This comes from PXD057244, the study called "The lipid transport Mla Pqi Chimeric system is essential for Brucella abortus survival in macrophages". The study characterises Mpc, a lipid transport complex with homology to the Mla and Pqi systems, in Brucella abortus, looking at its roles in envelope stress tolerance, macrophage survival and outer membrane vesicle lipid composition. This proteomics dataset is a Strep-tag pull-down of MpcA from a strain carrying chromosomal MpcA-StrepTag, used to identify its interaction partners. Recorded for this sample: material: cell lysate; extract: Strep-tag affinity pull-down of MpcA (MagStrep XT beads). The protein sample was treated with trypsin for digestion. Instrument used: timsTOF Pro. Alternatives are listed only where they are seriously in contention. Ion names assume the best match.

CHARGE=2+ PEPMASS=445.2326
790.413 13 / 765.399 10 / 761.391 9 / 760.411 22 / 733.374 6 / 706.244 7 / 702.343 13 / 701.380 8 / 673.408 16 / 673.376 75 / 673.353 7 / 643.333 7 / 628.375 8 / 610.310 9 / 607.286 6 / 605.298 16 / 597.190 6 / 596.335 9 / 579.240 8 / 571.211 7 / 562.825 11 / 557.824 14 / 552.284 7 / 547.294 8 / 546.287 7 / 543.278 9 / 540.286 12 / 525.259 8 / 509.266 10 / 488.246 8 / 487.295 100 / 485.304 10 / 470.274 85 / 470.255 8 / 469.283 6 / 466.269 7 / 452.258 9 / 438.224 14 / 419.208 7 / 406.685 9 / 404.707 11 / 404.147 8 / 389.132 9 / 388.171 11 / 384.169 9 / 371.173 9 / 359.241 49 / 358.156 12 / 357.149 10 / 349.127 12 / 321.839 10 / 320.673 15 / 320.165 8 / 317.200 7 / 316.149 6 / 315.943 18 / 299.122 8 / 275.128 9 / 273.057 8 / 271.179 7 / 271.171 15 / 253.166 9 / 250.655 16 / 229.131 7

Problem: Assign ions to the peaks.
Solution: {"359.24": "y3+ +AIR", "487.30": "y4+ +Q", "673.38": "y5+ +W", "760.41": "y6+ +S", "271.18": "y2-NH3+", "470.27": "y4-NH3+"}

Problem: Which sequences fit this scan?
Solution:
  ESWQAIR (98%)

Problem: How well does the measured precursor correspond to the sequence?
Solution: Theoretical m/z 445.2300; mass error +5.9 ppm.

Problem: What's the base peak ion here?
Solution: That's y4+ at m/z 487.295, in other words the last 4 residues (QAIR), charge 1+.

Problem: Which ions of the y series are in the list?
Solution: y3, y4, y5 and y6.